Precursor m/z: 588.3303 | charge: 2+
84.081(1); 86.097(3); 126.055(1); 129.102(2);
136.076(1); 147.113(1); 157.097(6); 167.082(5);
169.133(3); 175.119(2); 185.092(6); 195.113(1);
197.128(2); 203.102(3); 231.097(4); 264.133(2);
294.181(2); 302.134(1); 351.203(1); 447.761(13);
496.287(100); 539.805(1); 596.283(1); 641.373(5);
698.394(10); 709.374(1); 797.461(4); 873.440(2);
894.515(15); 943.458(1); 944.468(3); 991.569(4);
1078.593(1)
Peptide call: PSPPVGPALGQR
Match confidence: very strong
PTMs: none | Matched intensity: 90% | Protein's organism: Paracoccus denitrificans | Observed mass: 1174.646 Da | Residues whose order the peaks leave open: P7-Q11
Fragment matches:
496.287	y10++
894.515	y9
447.761	y9++
698.394	y7
185.092	b2
157.097	a2
167.082	b2-H2O
641.373	y6
991.569	y10
797.461	y8
169.133	internal-PV-CO
86.097	imm L/I
294.181	internal-PPV
175.119	y1
197.128	internal-PV
264.133	b3-H2O
195.113	internal-PP
1078.593	y11
351.203	internal-PPVG
539.805	y11++

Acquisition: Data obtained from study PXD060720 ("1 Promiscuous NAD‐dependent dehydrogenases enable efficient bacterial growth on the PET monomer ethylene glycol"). The origin of the sample is Paracoccus denitrificans SD1. Sample details: material: cells. Proteins were proteolysed with trypsin. The instrument was Orbitrap Exploris 480, and the fragmentation method was HCD.